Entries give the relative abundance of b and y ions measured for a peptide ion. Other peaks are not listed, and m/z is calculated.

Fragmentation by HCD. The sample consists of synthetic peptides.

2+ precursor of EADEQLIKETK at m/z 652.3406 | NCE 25
[147.113,0.31] "y1"
[201.087,0.16] "b2"
[248.160,1.00] "y2"
[316.114,0.14] "b3"
[377.203,0.34] "y3"
[430.266,0.05] "y7^2"
[445.157,0.12] "b4"
[494.787,0.40] "y8^2"
[505.298,0.74] "y4"
[552.301,0.75] "y9^2"
[573.215,0.16] "b5"
[579.288,0.05] "b10^2"
[587.819,0.51] "y10^2"
[618.382,0.53] "y5"
[686.299,0.33] "b6"
[731.466,0.47] "y6"
[799.383,0.19] "b7"
[859.525,0.33] "y7"
[927.478,0.04] "b8"
[988.567,0.22] "y8"
[1056.521,0.46] "b9"
[1103.594,0.34] "y9"
[1157.568,0.18] "b10"
[1174.631,0.02] "y10"

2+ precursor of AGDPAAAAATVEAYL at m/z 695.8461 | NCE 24
[132.102,0.27] "y1"
[244.093,0.09] "b3"
[295.165,1.00] "y2"
[412.183,0.13] "b5"
[483.220,0.46] "b6"
[495.245,0.18] "y4"
[554.257,0.70] "b7"
[594.313,0.07] "y5"
[625.294,0.65] "b8"
[766.398,0.12] "y7"
[797.379,0.12] "b10"
[837.435,0.11] "y8"
[896.447,0.15] "b11"
[1025.490,0.39] "b12"
[1096.527,0.95] "b13"
[1147.599,0.10] "y12"
[1259.590,0.12] "b14"

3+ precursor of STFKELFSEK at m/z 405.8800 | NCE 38
[147.113,0.82] "y1"
[189.087,0.39] "b2"
[255.632,0.02] "y4^2"
[363.187,1.00] "y3"
[440.742,0.05] "y7^2"
[464.250,0.03] "b4"
[510.256,0.53] "y4"
[593.293,0.23] "b5"
[623.340,0.23] "y5"
[706.377,0.05] "b6"
[752.383,0.34] "y6"
[880.477,0.15] "y7"